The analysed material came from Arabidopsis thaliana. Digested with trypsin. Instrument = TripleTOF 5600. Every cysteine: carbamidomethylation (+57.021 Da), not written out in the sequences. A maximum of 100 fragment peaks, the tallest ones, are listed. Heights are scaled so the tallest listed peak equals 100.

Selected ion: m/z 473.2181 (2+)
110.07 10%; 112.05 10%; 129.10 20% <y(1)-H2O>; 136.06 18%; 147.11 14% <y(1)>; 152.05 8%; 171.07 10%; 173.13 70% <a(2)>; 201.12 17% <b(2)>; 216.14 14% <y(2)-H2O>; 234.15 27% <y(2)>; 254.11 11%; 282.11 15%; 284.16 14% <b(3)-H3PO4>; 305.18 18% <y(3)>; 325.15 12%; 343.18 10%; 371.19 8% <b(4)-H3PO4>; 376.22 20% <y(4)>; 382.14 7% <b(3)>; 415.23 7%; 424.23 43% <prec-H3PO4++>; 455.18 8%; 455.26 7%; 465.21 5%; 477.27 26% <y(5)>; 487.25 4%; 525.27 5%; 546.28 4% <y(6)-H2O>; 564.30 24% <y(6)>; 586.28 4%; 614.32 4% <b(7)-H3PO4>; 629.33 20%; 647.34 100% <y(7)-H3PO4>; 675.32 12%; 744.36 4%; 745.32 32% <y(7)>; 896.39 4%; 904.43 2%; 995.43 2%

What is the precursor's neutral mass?
From (m/z − 1.00728) × 2 we get 944.422 Da.

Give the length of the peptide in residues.
Length: 9 residues.

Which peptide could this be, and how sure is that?
SLT(+79.97)STAASK 99%

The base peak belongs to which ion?
m/z 647.34 corresponds to y(7)-H3PO4, i.e. the last 7 residues (TSTAASK), charge 1+ after loss of phosphoric acid.

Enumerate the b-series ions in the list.
b2 and b3.

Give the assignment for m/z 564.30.
The peak at m/z 564.30 belongs to y(6), i.e. the last 6 residues (STAASK), charge 1+.

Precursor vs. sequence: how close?
Error +0.1 ppm vs. calculated m/z 473.2181.